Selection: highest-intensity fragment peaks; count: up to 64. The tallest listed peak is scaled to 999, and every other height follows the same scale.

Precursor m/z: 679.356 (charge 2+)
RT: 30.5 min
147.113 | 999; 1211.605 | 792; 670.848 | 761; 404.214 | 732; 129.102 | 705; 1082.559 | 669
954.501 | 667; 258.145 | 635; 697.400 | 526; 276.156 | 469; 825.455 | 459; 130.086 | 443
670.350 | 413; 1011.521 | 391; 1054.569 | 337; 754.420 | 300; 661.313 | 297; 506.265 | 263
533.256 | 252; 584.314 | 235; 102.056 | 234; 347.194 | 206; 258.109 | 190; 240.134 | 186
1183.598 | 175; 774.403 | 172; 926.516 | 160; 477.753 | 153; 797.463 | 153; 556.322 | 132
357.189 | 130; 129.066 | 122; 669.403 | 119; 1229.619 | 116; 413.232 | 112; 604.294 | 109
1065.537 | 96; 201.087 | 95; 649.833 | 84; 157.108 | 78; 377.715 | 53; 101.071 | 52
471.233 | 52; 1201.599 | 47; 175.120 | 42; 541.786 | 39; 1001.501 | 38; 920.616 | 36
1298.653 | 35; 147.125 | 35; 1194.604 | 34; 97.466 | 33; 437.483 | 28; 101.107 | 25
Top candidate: RAENIIGAEGAEK - tentative or RAENILGAEGAEK - tentative
Leucine and isoleucine cannot be told apart here.
Fragment annotation for the first candidate: y1 +K = 147.113; y2 +E = 276.156; y3 +A = 347.194; y4 +G = 404.214; y5 +E = 533.256; y6 +A = 604.294; y7 +G = 661.313; y8 +I = 774.403; y12 = 1201.599; b3 +RAE = 357.189; b4 +N = 471.233; b5 +I = 584.314; b6 +I = 697.400; b7 +G = 754.420; b7^2 = 377.715; b8 +A = 825.455; b8^2 = 413.232; b9 +E = 954.501; b9^2 = 477.753; b10 +G = 1011.521; b10^2 = 506.265; b11 +A = 1082.559; b11^2 = 541.786; b12 +E = 1211.605; y1-H2O = 129.102; y1-NH3 = 130.086; y2-H2O = 258.145; y12-H2O = 1183.598; b11-NH3 = 1065.537; a5 = 556.322; a6 = 669.403; a8 = 797.463; a11 = 1054.569; precursor-H2O^2 = 670.350; precursor-NH3^2 = 670.848; internal-GA-CO = 101.071; internal-GA = 129.066; internal-AE = 201.087; internal-GAE = 258.109; imm(K) = 101.107; imm(E) = 102.056

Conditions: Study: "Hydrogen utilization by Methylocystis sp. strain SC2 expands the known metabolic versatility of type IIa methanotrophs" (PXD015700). Organism of origin: Methylocystis hydrogenophila. The study tests whether the type IIa methanotroph Methylocystis sp. strain SC2 can use hydrogen together with methane to raise biomass and protein yield. Cultures were grown at different CH4/O2 ratios with or without added H2, and their proteomes were compared by label-free proteomics. Sample details: strain: SC2; material: cells. Digested with trypsin. The experiment used Q Exactive as its mass spectrometer.